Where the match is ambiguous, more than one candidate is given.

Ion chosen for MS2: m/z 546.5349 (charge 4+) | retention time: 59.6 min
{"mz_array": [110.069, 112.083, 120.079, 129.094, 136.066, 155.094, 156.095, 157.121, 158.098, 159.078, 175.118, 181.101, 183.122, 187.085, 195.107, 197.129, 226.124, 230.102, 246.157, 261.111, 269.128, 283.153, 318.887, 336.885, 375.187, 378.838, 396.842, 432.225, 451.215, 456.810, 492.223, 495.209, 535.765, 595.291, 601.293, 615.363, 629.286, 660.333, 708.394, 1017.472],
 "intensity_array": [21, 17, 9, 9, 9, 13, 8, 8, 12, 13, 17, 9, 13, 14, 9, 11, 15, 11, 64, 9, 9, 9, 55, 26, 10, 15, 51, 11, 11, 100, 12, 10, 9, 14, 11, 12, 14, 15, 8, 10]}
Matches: {"LPEHGAHQAEINLLIDADAR": 0.60}
Precursor neutral mass: 2182.110 Da
Explained peaks: 110.069 Imm-H, 175.118 y1, 246.157 y2, 432.225 y4, 660.333 y6

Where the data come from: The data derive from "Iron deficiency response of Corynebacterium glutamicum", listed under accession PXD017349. Organism: Corynebacterium glutamicum ATCC 13032. Recorded for this sample: strain: ATCC 13032; genotype: wild type; material: cells; medium: glucose minimal medium; time: late exponential phase; treatment: regular iron; dose: 36 µM iron. Digestion protease: trypsin. Spectrometer: TripleTOF 6600.